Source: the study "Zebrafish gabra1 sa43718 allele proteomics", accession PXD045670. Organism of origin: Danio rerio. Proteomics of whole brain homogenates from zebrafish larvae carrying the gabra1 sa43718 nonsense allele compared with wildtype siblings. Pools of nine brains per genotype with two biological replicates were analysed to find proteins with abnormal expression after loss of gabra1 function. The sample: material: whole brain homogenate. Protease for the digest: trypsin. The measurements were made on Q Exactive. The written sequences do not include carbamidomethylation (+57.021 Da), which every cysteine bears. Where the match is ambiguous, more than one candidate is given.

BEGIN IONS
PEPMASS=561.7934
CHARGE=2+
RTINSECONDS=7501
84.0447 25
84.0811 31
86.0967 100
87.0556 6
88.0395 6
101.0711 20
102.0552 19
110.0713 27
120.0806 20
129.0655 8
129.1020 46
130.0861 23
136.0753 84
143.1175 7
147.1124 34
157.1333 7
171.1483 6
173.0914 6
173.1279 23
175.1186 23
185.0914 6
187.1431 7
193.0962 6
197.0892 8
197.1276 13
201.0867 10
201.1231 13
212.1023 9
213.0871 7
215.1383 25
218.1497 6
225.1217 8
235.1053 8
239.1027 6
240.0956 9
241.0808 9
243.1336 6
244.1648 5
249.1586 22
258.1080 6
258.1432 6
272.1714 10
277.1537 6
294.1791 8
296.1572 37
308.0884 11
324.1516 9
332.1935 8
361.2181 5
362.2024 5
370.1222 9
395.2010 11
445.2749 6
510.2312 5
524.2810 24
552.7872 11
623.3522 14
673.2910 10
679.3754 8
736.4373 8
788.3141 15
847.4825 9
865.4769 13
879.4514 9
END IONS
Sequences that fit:
#1 QEELVYSVR (very strong, 99%)
Mods: none | Molecular formula: C49H79N13O17 | Matched intensity: 39% | Bond coverage: 6 of 8 | Protein match: Methyl-CpG-binding domain protein 3b isoform X1 (mbd3b, A0AC58IDT6) | Protein positions: 232-240 | Neutral mass: 1121.572 Da
Peaks accounted for: 84.0447 = imm(E-H2O); 86.0967 = imm(L/I); 101.0711 = a1; 102.0552 = imm(E); 136.0753 = imm(Y); 175.1186 = y1; 240.0956 = b2-H2O; 241.0808 = b2-NH3; 258.1080 = b2; 361.2181 = y3; 370.1222 = b3-NH3; 524.2810 = y4; 552.7872 = precursor-H2O²⁺; 623.3522 = y5; 736.4373 = y6; 865.4769 = y7